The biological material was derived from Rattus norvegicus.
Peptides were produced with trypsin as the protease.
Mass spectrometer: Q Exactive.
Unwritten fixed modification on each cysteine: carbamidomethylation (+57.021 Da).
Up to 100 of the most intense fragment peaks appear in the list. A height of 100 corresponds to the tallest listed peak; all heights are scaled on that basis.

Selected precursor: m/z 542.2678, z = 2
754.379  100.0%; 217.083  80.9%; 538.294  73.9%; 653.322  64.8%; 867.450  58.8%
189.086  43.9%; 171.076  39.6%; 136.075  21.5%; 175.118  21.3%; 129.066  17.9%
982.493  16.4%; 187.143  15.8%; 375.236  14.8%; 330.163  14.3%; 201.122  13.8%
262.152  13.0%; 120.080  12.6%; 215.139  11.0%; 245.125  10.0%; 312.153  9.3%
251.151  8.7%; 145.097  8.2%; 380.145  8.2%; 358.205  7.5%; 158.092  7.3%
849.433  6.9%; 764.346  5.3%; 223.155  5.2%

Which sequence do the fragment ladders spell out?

At charge 2+, a precursor m/z of 542.2678 gives a neutral mass of 1082.521 Da.

y series, C-terminal residue first, counted from water plus a proton (19.018):
y1 175.118: +156.100 = R
y2 262.152: +87.034 = S
y3 375.236: +113.084 = L/I
y4 538.294: +163.058 = Y
y5 653.322: +115.028 = D
y6 754.379: +101.057 = T
y7 867.450: +113.071 = L/I
y8 982.493: +115.043 = D
MH+ - last y ion: 101.04 = T

b series | from N-terminus | start H+ (1.007):
b2 217.083: +216.076 = a mass that would fit D + T, or E + S
b3 330.163: +113.080 = L/I

Peptide match TDLTDYLSR; calc. mass 1082.524 Da. Note that the steps do not separate L from I.

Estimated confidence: 0.99
Peak assignments: imm. Y at 136.08, y1-NH3 at 158.09, y1 at 175.12, LT-CO internal at 187.14, a2 at 189.09, LS internal at 201.12, LT internal at 215.14, b2 at 217.08, y2-NH3 at 245.13, y2 at 262.15, b3-H2O at 312.15, b3 at 330.16, y3-NH3 at 358.21, y3 at 375.24, TDY internal at 380.15, y4 at 538.29, y5 at 653.32, y6 at 754.38, y7-H2O at 849.43, y7 at 867.45, y8 at 982.49